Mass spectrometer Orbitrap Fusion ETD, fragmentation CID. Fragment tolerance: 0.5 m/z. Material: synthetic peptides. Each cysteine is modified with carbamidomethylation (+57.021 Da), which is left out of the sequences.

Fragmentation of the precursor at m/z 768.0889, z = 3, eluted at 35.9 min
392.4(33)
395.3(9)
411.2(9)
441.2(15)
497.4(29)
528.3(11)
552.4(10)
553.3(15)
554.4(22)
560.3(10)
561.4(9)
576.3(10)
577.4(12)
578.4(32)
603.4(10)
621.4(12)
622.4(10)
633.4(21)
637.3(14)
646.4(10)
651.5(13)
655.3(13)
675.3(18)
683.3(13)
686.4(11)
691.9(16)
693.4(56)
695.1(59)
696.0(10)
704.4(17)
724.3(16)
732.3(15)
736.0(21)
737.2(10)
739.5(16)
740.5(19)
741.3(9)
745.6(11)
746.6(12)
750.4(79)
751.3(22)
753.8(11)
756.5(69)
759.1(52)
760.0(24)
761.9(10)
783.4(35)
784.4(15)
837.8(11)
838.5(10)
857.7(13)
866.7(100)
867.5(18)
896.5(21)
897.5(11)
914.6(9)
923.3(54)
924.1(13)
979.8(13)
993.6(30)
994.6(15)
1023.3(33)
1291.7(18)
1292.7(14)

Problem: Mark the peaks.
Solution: y4 528.3; y6 686.4; y7 783.4; y7^2+ 392.4; y8 896.5; y9 993.6; y12 1291.7; y13^2+ 695.1; y14^2+ 745.6; y17^2+ 866.7; y17^3+ 578.4; y18^2+ 923.3; y19^2+ 979.8; y20^2+ 1023.3; b7 756.5; b13^2+ 655.3; b4-NH3 441.2; b5-H2O 553.3; y12^2+ or b13-H2O^2+ 646.4; y7 13C 784.4; y8 13C 897.5; y9 13C 994.6; y12 13C 1292.7

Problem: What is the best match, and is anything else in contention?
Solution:
1) QESILGQGTPGLQPLPGTPRQK	very strong, 99%